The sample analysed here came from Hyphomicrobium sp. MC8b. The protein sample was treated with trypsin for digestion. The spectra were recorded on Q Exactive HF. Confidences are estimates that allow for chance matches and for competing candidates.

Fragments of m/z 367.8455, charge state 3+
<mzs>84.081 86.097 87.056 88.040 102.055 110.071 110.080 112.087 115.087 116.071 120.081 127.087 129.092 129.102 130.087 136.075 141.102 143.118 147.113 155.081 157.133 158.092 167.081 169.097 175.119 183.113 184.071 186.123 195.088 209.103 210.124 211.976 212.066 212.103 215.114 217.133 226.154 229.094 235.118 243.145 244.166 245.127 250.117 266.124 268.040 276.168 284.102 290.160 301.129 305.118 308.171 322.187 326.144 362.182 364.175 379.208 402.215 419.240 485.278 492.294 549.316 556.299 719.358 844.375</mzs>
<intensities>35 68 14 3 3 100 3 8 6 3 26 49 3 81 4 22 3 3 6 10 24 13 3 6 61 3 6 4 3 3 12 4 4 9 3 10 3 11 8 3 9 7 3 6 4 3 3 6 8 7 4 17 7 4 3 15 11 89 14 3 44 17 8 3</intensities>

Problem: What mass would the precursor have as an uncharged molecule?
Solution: It is 1100.515 Da, since (m/z − 1.00728) × 3 gives that value.

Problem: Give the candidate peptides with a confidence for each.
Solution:
1. GPNNYHPFR, firm, 99%

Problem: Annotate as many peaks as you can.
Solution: y1 175.12, y2 322.19, y3 419.24, y3²⁺ 210.12, y4 556.30, y5 719.36, b2 155.08, y1-NH3 158.09, y3-NH3 402.22, a2 127.09, internal-PN 212.10, internal-PF-CO 217.13, internal-NN 229.09, internal-HP 235.12, internal-PF 245.13, internal-YH 301.13, internal-PNN 326.14, imm(N) 87.06, imm(H) 110.07, imm(R-NH3) 112.09, imm(F) 120.08, imm(Y) 136.08

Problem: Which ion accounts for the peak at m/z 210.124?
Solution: The signal at m/z 210.124 is annotated y3²⁺: the last 3 residues (PFR), charge 2+.

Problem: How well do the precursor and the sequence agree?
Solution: Calculated m/z 367.8457 implies an error of -0.5 ppm.

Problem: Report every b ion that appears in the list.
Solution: b2.